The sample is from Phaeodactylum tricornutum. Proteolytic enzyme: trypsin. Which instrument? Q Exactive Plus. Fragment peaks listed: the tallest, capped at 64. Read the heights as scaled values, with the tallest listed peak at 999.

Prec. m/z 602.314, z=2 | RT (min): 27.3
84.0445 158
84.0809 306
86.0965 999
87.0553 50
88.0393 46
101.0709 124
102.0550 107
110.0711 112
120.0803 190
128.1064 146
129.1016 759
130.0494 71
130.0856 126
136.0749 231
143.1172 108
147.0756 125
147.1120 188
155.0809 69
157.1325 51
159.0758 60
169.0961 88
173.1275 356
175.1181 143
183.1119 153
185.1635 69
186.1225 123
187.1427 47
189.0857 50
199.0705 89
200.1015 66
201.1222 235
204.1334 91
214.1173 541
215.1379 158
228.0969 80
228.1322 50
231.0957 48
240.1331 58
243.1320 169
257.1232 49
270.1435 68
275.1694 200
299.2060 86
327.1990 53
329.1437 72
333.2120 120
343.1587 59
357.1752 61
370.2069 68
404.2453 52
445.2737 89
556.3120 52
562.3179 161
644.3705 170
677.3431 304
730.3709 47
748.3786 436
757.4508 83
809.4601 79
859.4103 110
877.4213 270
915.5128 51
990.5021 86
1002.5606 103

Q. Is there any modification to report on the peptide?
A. Yep: deamidation on N7.

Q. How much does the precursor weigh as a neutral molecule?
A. Using (m/z − 1.00728) × 2, the mass is 1202.613 Da.

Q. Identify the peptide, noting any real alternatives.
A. {"GGVLEAN(deam)GTASVK": "very strong"}

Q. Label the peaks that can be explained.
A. 84.0445 -> E-H2O immonium | 84.0809 -> K-NH3 immonium | 86.0965 -> L/I immonium | 87.0553 -> a2 | 102.0550 -> E immonium | 129.1016 -> y1-H2O | 130.0856 -> y1-NH3 | 147.1120 -> y1 | 186.1225 -> a3 | 214.1173 -> b3 | 299.2060 -> a4 | 327.1990 -> b4 | 333.2120 -> y3 | 404.2453 -> y4 | 562.3179 -> y6 | 677.3431 -> y7 | 730.3709 -> y8-H2O | 748.3786 -> y8 | 859.4103 -> y9-H2O | 877.4213 -> y9 | 990.5021 -> y10

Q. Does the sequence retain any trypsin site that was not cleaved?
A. Missed sites: 0.

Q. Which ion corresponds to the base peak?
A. The peak at m/z 86.0965 is assigned to L/I immonium, which represents the immonium ion of leucine or isoleucine.